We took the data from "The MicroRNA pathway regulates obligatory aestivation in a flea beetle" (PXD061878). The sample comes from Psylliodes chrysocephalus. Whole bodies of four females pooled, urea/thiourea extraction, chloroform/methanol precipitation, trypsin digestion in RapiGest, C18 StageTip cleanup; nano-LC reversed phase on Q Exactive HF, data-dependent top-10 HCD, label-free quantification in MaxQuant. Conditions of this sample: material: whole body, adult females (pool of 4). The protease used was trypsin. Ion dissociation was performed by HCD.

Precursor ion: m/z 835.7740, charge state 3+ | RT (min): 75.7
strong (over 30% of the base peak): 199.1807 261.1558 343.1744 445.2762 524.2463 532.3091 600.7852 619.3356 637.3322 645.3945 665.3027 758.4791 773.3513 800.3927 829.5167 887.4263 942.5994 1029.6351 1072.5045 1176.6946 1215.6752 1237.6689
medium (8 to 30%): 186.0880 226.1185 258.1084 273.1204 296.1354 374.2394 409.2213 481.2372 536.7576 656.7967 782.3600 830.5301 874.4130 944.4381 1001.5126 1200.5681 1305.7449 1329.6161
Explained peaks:
261.16	y2 +NK
374.24	y3 +I
445.28	y4 +A
532.31	y5 +S
645.39	y6 +L
758.48	y7 +L
829.52	y8 +A
942.60	y9 +L
1029.64	y10 +S
1176.69	y11 +F
1305.74	y12 +E
296.14	b3 +TGH
409.22	b4 +L
524.25	b5 +D
637.33	b6 +L
800.39	b7 +Y
887.43	b8 +S
944.44	b9 +G
1072.50	b10 +Q
536.76	b10++
1200.57	b11 +Q
600.79	b11++
1329.62	b12 +E
665.30	b12++
782.36	b14++ +FS
874.41	b16++ +LA
656.80	b12-NH3++
773.35	b14-H2O++
186.09	internal GQ
258.11	internal QE
273.12	internal SGQ
ID: TGHLDLYSGQQEFSLALLSAINK [near certain]
Chemical formula: C112H177N29O36 | Calculated monoisotopic mass: 2504.2911 Da | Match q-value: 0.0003 | Source protein: Serpin domain-containing protein (PSYICH_LOCUS10733, A0A9P0GI92) | Measured neutral mass: 2504.300 Da